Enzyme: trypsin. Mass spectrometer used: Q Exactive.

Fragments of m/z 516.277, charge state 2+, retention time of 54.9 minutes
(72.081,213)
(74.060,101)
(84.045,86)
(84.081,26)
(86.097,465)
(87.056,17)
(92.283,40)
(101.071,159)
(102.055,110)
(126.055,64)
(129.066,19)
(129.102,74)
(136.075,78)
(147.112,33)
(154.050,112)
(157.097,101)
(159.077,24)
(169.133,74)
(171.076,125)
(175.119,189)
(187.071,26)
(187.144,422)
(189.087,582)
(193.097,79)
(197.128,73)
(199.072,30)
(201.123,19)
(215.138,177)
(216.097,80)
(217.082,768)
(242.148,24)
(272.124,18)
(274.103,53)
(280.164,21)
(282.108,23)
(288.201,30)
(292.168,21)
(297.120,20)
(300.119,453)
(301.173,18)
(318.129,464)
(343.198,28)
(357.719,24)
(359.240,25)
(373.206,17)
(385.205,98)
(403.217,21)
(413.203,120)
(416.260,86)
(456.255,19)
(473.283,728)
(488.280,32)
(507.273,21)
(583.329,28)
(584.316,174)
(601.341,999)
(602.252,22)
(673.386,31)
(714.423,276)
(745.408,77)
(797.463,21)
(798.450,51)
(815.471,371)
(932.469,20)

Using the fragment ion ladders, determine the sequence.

Precursor m/z 516.277 at 2+ works out to 1030.539 Da neutral mass.

y ladder as read from the C-terminus, with water plus a proton (19.018) as the base:
y1 175.119: +156.101 = R
y2 288.201: +113.082 = L/I
y3 359.240: +71.039 = A
y4 416.260: +57.020 = G
y5 473.283: +57.023 = G
y6 601.341: +128.058 = Q
y7 714.423: +113.082 = L/I
y8 815.471: +101.048 = T
Delta mass, final y ion to intact peptide (MH+): 216.08 = a gap that may be D + T, or E + S (this step gives no order)

b ions in order from the N-terminus, measured from a proton (1.007):
b2 217.082: +216.075 = a gap that may be D + T, or E + S (this step gives no order)
b3 318.129: +101.047 = T

These singly charged ions give only part of the sequence: [gap 216.075]TLQGGALR. L = Leu or Ile.

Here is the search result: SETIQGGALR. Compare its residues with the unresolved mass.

- SE: calculated 216.075, observed 216.075
The peptide's calculated mass is 1030.541 Da.

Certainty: firm
Peak assignments: 601.341 = y6, 217.082 = b2, 473.283 = y5, 189.087 = a2, 86.097 = immonium L/I, 318.129 = b3, 300.119 = b3-H2O, 187.144 = int TI-CO, 815.471 = y8, 714.423 = y7, 175.119 = y1, 215.138 = int TI, 584.316 = y6-NH3, 101.071 = immonium Q, 413.203 = b4-H2O, 102.055 = immonium E, 74.060 = immonium T, 84.045 = immonium E-H2O, 416.260 = y4, 197.128 = int TI-H2O, 798.450 = y8-NH3, 288.201 = y2, 199.072 = b2-H2O, 343.198 = int TIQ, 359.240 = y3, 357.719 = y7^2, 242.148 = int IQ, 507.273 = precursor-H2O^2, 797.463 = y8-H2O, 456.255 = y5-NH3, 129.066 = int GA, 301.173 = y6^2